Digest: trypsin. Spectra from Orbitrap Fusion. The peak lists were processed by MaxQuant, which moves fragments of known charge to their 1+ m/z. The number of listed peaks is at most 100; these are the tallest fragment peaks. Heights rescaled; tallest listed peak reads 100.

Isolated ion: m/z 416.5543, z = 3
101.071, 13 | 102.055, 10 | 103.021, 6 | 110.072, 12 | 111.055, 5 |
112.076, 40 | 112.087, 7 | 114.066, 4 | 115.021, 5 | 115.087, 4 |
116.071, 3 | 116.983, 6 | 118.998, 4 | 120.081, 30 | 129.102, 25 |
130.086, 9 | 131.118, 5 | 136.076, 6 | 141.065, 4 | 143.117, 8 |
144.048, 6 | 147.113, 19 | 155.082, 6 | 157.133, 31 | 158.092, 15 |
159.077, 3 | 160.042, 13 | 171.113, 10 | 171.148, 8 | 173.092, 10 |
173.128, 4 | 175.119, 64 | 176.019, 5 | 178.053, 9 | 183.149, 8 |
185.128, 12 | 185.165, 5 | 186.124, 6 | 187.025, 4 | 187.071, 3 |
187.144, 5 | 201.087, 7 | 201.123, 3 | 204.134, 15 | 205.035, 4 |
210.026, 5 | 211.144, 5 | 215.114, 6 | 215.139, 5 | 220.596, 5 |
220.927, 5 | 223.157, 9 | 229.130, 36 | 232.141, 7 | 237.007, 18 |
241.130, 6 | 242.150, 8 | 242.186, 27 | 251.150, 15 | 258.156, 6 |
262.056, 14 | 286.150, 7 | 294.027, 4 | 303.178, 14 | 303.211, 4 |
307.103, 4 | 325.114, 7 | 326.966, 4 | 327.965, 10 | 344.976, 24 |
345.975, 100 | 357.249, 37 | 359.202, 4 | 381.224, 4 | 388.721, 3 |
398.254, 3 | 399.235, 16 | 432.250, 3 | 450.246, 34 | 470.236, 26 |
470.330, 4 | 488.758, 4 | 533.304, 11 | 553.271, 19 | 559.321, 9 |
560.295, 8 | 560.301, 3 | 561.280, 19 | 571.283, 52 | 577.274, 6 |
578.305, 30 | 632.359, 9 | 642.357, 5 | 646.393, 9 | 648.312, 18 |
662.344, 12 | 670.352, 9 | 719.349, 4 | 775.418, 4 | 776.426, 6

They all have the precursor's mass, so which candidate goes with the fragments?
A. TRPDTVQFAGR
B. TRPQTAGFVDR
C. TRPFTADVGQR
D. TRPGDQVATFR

Choice A, TRPDTVQFAGR. b and y ions matched: 9 for A, 2 for B, 3 for C and 2 for D.

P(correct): 99%
Annotated peaks: y1 = 175.119 | b5 = 571.283 | y4 = 450.246 | y5 = 578.305 | imm. F = 120.081 | b4 = 470.236 | y5-NH3 = 561.280 | b5-H2O = 553.271 | y1-NH3 = 158.092 | y3 = 303.178 | imm. Q = 101.071 | b6 = 670.352 | y2 = 232.141 | imm. R-NH3 = 112.087 | b2 = 258.156 | y2-NH3 = 215.114 | b2-NH3 = 241.130 | a6 = 642.357